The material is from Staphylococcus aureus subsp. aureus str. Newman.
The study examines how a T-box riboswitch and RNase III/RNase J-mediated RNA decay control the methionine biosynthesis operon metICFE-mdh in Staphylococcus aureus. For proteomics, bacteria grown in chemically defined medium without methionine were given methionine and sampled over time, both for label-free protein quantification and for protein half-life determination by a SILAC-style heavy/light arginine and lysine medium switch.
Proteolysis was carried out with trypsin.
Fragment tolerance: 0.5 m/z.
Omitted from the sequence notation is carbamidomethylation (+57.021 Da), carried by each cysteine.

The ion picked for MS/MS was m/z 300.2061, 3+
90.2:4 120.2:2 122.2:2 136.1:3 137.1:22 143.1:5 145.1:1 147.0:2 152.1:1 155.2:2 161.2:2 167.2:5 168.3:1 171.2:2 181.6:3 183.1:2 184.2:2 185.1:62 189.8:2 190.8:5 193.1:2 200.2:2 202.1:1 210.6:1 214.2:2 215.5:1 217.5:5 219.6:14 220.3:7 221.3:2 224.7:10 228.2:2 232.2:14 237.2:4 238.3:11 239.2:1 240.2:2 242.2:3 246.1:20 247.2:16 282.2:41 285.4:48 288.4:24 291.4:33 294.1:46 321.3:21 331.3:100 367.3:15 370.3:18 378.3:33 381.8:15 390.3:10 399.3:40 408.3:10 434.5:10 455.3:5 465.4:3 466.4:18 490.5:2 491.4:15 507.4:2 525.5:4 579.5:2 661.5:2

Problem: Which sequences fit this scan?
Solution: TK(+8.01)GILGR(+10.01)K(+8.01)
How sure: 99%
Other contenders: none found

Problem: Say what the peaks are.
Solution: 137.1 -> y1-H2O, 155.2 -> y1, 161.2 -> y2 2+, 189.8 -> y3 2+, 220.3 -> b2-H2O, 238.3 -> b2, 246.1 -> y4 2+, 321.3 -> y2, 331.3 -> y6 2+, 378.3 -> y3, 390.3 -> b4-H2O or y7-H2O 2+, 399.3 -> y7 2+, 408.3 -> b4, 491.4 -> y4, 661.5 -> y6

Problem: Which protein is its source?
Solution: Large ribosomal subunit protein uL3 (rplC, A6QJ92), residues 2 to 9.